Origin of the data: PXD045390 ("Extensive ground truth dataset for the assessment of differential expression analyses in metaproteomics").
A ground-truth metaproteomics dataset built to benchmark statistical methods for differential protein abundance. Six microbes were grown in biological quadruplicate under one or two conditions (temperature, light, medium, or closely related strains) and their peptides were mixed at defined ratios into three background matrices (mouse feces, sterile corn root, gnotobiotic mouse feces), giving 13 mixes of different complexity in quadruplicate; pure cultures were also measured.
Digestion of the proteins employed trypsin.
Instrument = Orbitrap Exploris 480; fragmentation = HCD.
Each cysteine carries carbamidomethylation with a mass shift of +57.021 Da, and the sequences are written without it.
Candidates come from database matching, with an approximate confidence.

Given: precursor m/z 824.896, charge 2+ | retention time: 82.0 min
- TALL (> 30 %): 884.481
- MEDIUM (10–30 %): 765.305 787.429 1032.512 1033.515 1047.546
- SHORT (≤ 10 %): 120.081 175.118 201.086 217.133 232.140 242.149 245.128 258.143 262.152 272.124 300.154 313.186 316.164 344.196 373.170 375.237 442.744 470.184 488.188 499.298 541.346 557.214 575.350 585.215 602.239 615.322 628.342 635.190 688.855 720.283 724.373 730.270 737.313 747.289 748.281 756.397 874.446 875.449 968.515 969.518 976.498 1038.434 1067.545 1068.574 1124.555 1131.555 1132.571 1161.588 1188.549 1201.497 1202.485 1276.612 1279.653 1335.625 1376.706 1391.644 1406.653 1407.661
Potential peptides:
- SGIDDNYPPDTVLSR	very high
PTMs: none
Theoretical neutral mass: 1647.7740 Da
Explained intensity: 51%
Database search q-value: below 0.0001
From protein: Uncharacterized protein (RL1941, Q1MHX6)
Peak identities:
m/z 175.118: y1
m/z 245.128: y2-NH3
m/z 258.143: b3
m/z 262.152: y2
m/z 373.170: b4
m/z 375.237: y3
m/z 442.744: y8^2+
m/z 470.184: b5-H2O
m/z 575.350: y5
m/z 585.215: b6-NH3
m/z 602.239: b6
m/z 737.313: a7
m/z 747.289: b7-H2O
m/z 748.281: b7-NH3
m/z 765.305: b7
m/z 787.429: y7
m/z 884.481: y8
m/z 1047.546: y9
m/z 1161.588: y10
m/z 1276.612: y11
m/z 1391.644: y12
Probable co-eluting peptide: AEAPFVGTGM(ox)EPVVAR [z=2] - b2 201.086, b3 272.124, y5 541.346, y8 874.446, y10 1032.512